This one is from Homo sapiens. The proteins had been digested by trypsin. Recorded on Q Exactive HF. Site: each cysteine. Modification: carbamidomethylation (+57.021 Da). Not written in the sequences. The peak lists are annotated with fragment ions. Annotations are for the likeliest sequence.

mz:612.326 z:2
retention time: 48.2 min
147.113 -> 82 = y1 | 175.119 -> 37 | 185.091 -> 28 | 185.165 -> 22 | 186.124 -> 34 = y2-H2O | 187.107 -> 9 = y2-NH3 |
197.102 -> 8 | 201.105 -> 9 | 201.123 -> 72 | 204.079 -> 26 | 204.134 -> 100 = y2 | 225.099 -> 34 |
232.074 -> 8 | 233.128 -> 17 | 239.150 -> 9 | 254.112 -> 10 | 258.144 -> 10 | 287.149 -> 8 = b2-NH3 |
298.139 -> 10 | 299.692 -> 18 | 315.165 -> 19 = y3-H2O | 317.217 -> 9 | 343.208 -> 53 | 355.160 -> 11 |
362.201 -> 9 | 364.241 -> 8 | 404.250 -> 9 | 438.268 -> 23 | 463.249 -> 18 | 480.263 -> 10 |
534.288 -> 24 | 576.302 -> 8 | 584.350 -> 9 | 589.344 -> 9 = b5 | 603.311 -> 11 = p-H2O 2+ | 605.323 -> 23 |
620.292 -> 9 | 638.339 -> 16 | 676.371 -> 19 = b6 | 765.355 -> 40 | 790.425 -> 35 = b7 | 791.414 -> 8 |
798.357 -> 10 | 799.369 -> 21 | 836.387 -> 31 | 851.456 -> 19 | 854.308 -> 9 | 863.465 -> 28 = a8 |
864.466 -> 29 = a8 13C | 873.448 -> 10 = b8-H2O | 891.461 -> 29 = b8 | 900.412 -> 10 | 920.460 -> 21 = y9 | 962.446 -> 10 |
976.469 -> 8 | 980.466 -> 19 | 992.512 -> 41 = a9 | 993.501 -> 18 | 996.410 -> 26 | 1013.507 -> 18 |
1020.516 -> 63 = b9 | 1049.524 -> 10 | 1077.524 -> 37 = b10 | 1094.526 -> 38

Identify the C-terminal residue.
It is lysine (K).

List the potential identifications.
FRLTASNTEGK
Probability: 0.90
Runners-up: n/a